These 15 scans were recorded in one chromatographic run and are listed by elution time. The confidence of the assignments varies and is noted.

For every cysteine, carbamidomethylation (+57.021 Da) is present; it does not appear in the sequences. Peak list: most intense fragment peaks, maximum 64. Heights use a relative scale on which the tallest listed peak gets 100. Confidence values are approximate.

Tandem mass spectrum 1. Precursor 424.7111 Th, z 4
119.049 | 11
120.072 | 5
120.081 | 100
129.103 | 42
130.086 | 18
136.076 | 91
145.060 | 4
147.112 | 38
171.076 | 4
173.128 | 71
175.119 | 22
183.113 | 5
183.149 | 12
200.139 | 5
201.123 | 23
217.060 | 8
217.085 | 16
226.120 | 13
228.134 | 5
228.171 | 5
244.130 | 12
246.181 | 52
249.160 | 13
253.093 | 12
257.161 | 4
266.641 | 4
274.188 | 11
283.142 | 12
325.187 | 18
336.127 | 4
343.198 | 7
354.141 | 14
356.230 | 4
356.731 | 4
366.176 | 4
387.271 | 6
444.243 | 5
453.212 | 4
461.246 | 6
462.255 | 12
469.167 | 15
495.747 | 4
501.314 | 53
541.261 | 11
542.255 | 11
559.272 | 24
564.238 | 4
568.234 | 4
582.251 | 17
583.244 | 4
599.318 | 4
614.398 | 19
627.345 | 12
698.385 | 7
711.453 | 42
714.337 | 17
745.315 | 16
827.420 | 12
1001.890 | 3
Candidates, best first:
- DKVTDFYLDHTDVK (0.99)
Share of listed intensity explained: 64% | Observed mass: 1694.815 Da | Residues the ladder does not order: D1-K2, T11-D12
Fragment matches:
m/z 120.081: F immonium
m/z 129.103: y1-H2O
m/z 130.086: y1-NH3
m/z 136.076: Y immonium
m/z 147.112: y1
m/z 173.128: internal-VT-CO
m/z 183.113: internal-VT-H2O
m/z 201.123: internal-VT
m/z 226.120: b2-H2O
m/z 228.171: y2-H2O
m/z 244.130: b2
m/z 246.181: y2
m/z 253.093: internal-DH
m/z 325.187: b3-H2O
m/z 336.127: internal-DHT-H2O
m/z 343.198: b3
m/z 354.141: internal-DHT
m/z 366.176: internal-LDH
m/z 444.243: b4
m/z 462.255: y4
m/z 469.167: internal-DHTD
m/z 495.747: y8²⁺
m/z 541.261: b5-H2O
m/z 559.272: b5
m/z 599.318: y5
m/z 714.337: y6
m/z 827.420: y7

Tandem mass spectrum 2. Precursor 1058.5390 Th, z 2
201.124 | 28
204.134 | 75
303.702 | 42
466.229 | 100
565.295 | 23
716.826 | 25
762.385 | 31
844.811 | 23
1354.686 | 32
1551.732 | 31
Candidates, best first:
- SLVNPNHGTSSSVTGLVFDGK (0.90)
Share of listed intensity explained: 70% | Observed mass: 2115.063 Da | Residues the ladder does not order: S1-L2, V3-H7, G8-L16, F18-D19, G20-K21
Fragment matches:
m/z 201.124: b2
m/z 204.134: y2
m/z 466.229: y4
m/z 565.295: y5
m/z 762.385: b7
m/z 1354.686: y14

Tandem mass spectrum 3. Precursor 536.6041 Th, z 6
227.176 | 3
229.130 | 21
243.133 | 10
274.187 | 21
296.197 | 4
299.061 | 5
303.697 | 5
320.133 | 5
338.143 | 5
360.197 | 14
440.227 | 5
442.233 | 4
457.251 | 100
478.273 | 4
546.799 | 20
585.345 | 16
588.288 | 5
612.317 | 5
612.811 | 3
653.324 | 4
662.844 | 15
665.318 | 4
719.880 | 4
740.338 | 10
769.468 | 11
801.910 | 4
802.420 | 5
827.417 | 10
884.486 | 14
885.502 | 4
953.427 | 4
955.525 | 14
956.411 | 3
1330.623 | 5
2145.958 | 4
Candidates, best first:
- EVIEAHYEKEYGIDTLTMHADAIKPGQR (0.90)
Share of listed intensity explained: 75% | Observed mass: 3213.581 Da | Residues the ladder does not order: E1-I13, D14-L16, A22-I23, G26-R28
Fragment matches:
m/z 229.130: y4²⁺
m/z 243.133: internal-IE
m/z 320.133: internal-EAH-H2O
m/z 338.143: internal-EAH
m/z 360.197: y3
m/z 440.227: y4-NH3
m/z 442.233: y12³⁺
m/z 457.251: y4
m/z 478.273: y9²⁺
m/z 546.799: y10²⁺
m/z 585.345: y5
m/z 612.317: y11²⁺
m/z 662.844: y12²⁺
m/z 769.468: y7
m/z 827.417: y15²⁺
m/z 884.486: y8
m/z 953.427: b8-H2O
m/z 955.525: y9

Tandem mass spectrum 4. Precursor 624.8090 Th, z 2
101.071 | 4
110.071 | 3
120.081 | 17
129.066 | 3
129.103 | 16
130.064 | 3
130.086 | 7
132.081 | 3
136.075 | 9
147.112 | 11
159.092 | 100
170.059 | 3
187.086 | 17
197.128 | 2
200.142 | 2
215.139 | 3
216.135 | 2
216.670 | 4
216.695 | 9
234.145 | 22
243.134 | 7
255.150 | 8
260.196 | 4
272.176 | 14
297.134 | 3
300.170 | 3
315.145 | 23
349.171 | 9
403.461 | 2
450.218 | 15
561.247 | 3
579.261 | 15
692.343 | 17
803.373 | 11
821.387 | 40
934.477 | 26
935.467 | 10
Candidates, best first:
- GAWLELETDSK (0.99)
Share of listed intensity explained: 79% | Observed mass: 1247.603 Da | Residues the ladder does not order: G1-A2
Fragment matches:
m/z 101.071: a2
m/z 129.066: b2
m/z 129.103: y1-H2O
m/z 130.086: y1-NH3
m/z 147.112: y1
m/z 159.092: W immonium
m/z 215.139: internal-LE-CO
m/z 216.135: y2-H2O
m/z 234.145: y2
m/z 243.134: internal-LE
m/z 272.176: internal-WL-CO
m/z 297.134: b3-H2O
m/z 300.170: internal-WL
m/z 315.145: b3
m/z 349.171: y3
m/z 450.218: y4
m/z 561.247: y5-H2O
m/z 579.261: y5
m/z 692.343: y6
m/z 803.373: y7-H2O
m/z 821.387: y7
m/z 934.477: y8

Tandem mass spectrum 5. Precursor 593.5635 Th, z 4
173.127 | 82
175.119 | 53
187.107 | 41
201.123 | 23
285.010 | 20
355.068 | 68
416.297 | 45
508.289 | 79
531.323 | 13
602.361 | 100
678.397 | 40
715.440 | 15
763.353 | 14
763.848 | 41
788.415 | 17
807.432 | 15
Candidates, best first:
- QTHTESIAEFRENILADIKR (0.90)
Share of listed intensity explained: 58% | Observed mass: 2370.225 Da | Residues the ladder does not order: Q1-I14, I18-K19
Fragment matches:
m/z 173.127: internal-SI-CO
m/z 175.119: y1
m/z 201.123: internal-SI
m/z 416.297: y3
m/z 531.323: y4
m/z 602.361: y5
m/z 715.440: y6
m/z 763.353: b13-H2O²⁺
m/z 763.848: b13-NH3²⁺

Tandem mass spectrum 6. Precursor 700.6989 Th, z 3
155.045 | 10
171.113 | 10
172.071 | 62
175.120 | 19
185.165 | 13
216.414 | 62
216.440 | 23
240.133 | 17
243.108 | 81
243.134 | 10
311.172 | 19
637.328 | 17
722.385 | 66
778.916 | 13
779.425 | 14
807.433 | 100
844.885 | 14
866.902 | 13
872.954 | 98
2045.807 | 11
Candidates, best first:
- GNALMGIGIGTGEERVVEAAR (0.90)
Share of listed intensity explained: 71% | Observed mass: 2099.075 Da | Residues the ladder does not order: G1-N2, G8-I9, G10-A20
Fragment matches:
m/z 155.045: b2-NH3
m/z 171.113: internal-GI
m/z 172.071: b2
m/z 175.120: y1
m/z 243.108: b3
m/z 637.328: y12²⁺
m/z 722.385: y14²⁺
m/z 778.916: y15²⁺
m/z 807.433: y16²⁺
m/z 872.954: y17²⁺

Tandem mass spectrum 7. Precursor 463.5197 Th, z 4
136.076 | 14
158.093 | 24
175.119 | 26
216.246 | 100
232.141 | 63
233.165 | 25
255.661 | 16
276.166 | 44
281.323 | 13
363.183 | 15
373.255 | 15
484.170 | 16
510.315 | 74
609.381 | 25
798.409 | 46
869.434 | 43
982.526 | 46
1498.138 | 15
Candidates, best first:
- FLANIREVDAIVHVVR (0.90)
Share of listed intensity explained: 33% | Observed mass: 1850.050 Da | Residues the ladder does not order: F1-I11
Fragment matches:
m/z 158.093: y1-NH3
m/z 175.119: y1
m/z 233.165: a2
m/z 255.661: y4²⁺
m/z 373.255: y3
m/z 510.315: y4
m/z 609.381: y5

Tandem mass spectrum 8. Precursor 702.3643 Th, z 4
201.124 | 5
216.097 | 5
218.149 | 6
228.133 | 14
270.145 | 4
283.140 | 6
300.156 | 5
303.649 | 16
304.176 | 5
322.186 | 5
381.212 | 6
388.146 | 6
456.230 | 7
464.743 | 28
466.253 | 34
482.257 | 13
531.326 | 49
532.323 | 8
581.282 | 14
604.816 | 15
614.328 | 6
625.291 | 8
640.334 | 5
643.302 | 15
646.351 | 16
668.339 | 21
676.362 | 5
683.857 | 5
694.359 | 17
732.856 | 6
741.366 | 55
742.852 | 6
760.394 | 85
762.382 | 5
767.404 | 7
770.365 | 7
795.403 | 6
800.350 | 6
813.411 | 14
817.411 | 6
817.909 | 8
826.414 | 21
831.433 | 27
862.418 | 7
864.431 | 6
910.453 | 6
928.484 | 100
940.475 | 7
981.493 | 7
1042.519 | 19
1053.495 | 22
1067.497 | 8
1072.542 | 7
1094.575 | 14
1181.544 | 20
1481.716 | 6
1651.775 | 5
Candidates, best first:
- SSLKDIEHAINASDIGINPANDGSVIR (0.99)
Share of listed intensity explained: 67% | Observed mass: 2805.428 Da | Residues the ladder does not order: S1-H8, I15-G16, G23-R27
Fragment matches:
m/z 201.124: internal-SL
m/z 228.133: internal-IN
m/z 270.145: b3-H2O
m/z 283.140: internal-NPA
m/z 322.186: internal-HAI
m/z 388.146: internal-NASD
m/z 456.230: b13³⁺
m/z 464.743: y9²⁺
m/z 482.257: b9-H2O²⁺
m/z 531.326: y5
m/z 604.816: b11²⁺
m/z 640.334: b12²⁺
m/z 646.351: y6
m/z 683.857: b13²⁺
m/z 732.856: b14-NH3²⁺
m/z 741.366: b14²⁺
m/z 760.394: y7
m/z 813.411: y8-H2O
m/z 817.411: b16-H2O²⁺
m/z 817.909: b16-NH3²⁺
m/z 826.414: b16²⁺
m/z 831.433: y8
m/z 910.453: b8
m/z 928.484: y9
m/z 940.475: y19-NH3²⁺
m/z 981.493: b9
m/z 1042.519: y10
m/z 1072.542: b21-NH3²⁺
m/z 1094.575: b10
m/z 1481.716: b14

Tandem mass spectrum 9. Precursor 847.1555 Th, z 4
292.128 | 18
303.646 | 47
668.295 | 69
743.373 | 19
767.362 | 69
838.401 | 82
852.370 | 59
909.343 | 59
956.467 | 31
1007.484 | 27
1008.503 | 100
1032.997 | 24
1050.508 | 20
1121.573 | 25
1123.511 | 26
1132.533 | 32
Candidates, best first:
- NDLGHYEAHIYGYSTVTQSQIGLAVSSGFDR (0.60)
Observed mass: 3384.593 Da
Fragment matches:
m/z 292.128: internal-SGF
m/z 668.295: y6
m/z 767.362: y7
m/z 838.401: y8
m/z 852.370: b15-H2O²⁺
m/z 1008.503: y10

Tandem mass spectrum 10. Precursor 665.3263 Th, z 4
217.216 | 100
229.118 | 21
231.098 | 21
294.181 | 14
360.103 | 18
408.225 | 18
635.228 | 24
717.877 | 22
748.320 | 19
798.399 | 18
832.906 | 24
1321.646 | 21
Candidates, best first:
- FGADEDIFVTELEEHKNYLNFK (0.90)
Share of listed intensity explained: 69% | Observed mass: 2657.276 Da | Residues the ladder does not order: F1-D6, F8-V9, T10-E11, E13-K16, N17-L19, F21-K22
Fragment matches:
m/z 229.118: internal-DI
m/z 231.098: internal-TE
m/z 294.181: y2
m/z 360.103: internal-DED
m/z 408.225: y3
m/z 635.228: b6
m/z 717.877: y11²⁺
m/z 748.320: b7
m/z 798.399: y6
m/z 832.906: y13²⁺
m/z 1321.646: y10

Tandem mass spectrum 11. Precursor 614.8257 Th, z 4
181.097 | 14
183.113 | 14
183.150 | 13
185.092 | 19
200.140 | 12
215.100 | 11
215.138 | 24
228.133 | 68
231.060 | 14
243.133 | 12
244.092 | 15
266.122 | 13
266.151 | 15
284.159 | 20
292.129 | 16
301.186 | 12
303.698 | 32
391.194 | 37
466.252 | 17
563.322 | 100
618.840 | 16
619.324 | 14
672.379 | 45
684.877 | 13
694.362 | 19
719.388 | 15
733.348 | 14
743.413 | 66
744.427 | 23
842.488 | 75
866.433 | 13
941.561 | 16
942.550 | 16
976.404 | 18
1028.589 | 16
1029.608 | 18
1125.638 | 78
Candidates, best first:
- LNYQVDDQLLEPSVVAHQFLK (0.90)
Share of listed intensity explained: 75% | Observed mass: 2455.274 Da | Residues the ladder does not order: L1-N2, Q4-D6, D7-E11, H17-K21
Fragment matches:
m/z 185.092: internal-PS
m/z 200.140: a2
m/z 215.100: internal-VD
m/z 215.138: internal-LE-CO
m/z 228.133: b2
m/z 231.060: internal-DD
m/z 243.133: internal-LE
m/z 244.092: internal-DQ
m/z 266.122: internal-HQ
m/z 266.151: internal-PSV-H2O
m/z 284.159: internal-PSV
m/z 292.129: internal-YQ
m/z 391.194: b3
m/z 563.322: y10²⁺
m/z 618.840: y11-H2O²⁺
m/z 619.324: y11-NH3²⁺
m/z 672.379: y5
m/z 733.348: b6
m/z 743.413: y6
m/z 842.488: y7
m/z 941.561: y8
m/z 1028.589: y9
m/z 1125.638: y10

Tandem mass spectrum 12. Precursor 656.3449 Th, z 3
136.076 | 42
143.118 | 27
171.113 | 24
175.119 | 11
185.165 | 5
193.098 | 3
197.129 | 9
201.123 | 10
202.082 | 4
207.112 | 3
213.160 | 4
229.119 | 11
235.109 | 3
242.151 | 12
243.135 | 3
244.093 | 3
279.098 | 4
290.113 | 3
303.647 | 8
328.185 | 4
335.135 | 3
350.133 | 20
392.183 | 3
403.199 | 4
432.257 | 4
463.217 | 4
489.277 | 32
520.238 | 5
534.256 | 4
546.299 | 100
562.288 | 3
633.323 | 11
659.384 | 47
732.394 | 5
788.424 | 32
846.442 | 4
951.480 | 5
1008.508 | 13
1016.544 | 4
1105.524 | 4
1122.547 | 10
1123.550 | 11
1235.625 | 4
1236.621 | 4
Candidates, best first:
- AVAYDIVLNGYELGGGSLR (0.99)
Share of listed intensity explained: 92% | Observed mass: 1966.013 Da | Residues the ladder does not order: A1-V2, Y4-D5, G16-L18
Fragment matches:
m/z 136.076: Y immonium
m/z 143.118: a2
m/z 171.113: b2
m/z 175.119: y1
m/z 185.165: internal-IV-CO
m/z 201.123: internal-SL
m/z 202.082: internal-GGS
m/z 207.112: internal-AY-CO
m/z 213.160: internal-IV
m/z 229.119: internal-DI
m/z 235.109: internal-AY
m/z 242.151: b3
m/z 243.135: internal-EL
m/z 279.098: internal-YD
m/z 328.185: internal-DIV
m/z 335.135: internal-NGY
m/z 350.133: internal-AYD
m/z 392.183: internal-YDI
m/z 432.257: y4
m/z 463.217: internal-AYDI
m/z 489.277: y5
m/z 520.238: b5
m/z 546.299: y6
m/z 633.323: b6
m/z 659.384: y7
m/z 732.394: b7
m/z 788.424: y8
m/z 951.480: y9
m/z 1008.508: y10
m/z 1016.544: b10
m/z 1105.524: y11-NH3
m/z 1122.547: y11
m/z 1123.550: y11 isotope
m/z 1235.625: y12
m/z 1236.621: y12 isotope

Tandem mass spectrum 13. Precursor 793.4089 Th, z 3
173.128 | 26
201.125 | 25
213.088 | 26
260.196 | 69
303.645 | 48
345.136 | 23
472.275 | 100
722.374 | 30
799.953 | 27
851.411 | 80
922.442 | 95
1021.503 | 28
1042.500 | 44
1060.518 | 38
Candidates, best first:
- ASDALGKQMASILAVAESYPDLK (0.90)
Share of listed intensity explained: 89% | Observed mass: 2377.205 Da | Residues the ladder does not order: A1-A4, L5-S11, I12-A14, S18-Y19, P20-D21, L22-K23
Fragment matches:
m/z 173.128: internal-SI-CO
m/z 201.125: internal-SI
m/z 213.088: internal-PD
m/z 260.196: y2
m/z 345.136: b4
m/z 472.275: y4
m/z 722.374: y6
m/z 851.411: y7
m/z 922.442: y8
m/z 1021.503: y9
m/z 1042.500: b11-H2O
m/z 1060.518: b11

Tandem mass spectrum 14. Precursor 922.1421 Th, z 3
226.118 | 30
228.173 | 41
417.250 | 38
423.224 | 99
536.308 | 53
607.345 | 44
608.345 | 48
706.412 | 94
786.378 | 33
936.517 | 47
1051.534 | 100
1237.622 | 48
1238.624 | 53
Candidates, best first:
- VKFLLDTPQQDGGQWDMVVALFEK (0.90)
Share of listed intensity explained: 84% | Observed mass: 2763.404 Da | Residues the ladder does not order: V1-K2, F3-Q14, M17-V18, F22-K24
Fragment matches:
m/z 226.118: internal-PQ
m/z 228.173: b2
m/z 423.224: y3
m/z 536.308: y4
m/z 607.345: y5
m/z 706.412: y6
m/z 936.517: y8
m/z 1051.534: y9
m/z 1237.622: y10
m/z 1238.624: y10 isotope

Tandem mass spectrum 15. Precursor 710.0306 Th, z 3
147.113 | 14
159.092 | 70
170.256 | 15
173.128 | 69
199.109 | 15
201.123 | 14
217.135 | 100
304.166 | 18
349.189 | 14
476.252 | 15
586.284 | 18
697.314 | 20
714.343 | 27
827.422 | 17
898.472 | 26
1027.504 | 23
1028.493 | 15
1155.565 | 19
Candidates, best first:
- ATGFVIPTWQEALQEFYK (0.90)
Share of listed intensity explained: 55% | Observed mass: 2127.070 Da | Residues the ladder does not order: A1-V5, I6-W9, E15-Y17
Fragment matches:
m/z 147.113: y1
m/z 159.092: W immonium
m/z 199.109: internal-PT
m/z 304.166: internal-GFV
m/z 476.252: b5
m/z 586.284: y4
m/z 697.314: y5-NH3
m/z 714.343: y5
m/z 827.422: y6
m/z 898.472: y7
m/z 1027.504: y8
m/z 1155.565: y9

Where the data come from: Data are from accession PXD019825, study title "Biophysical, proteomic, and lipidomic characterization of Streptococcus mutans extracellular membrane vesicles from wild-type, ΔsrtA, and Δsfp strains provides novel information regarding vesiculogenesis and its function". Organism: Streptococcus mutans serotype C. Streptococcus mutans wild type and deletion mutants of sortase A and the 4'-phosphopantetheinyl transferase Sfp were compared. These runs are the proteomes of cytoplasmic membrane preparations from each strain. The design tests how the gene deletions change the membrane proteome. Sample details: material: cytoplasmic membrane; medium: Terleckyj defined medium; genotype: sfp deletion. Proteolytic enzyme: trypsin. The mass spectrometer was Q Exactive HF.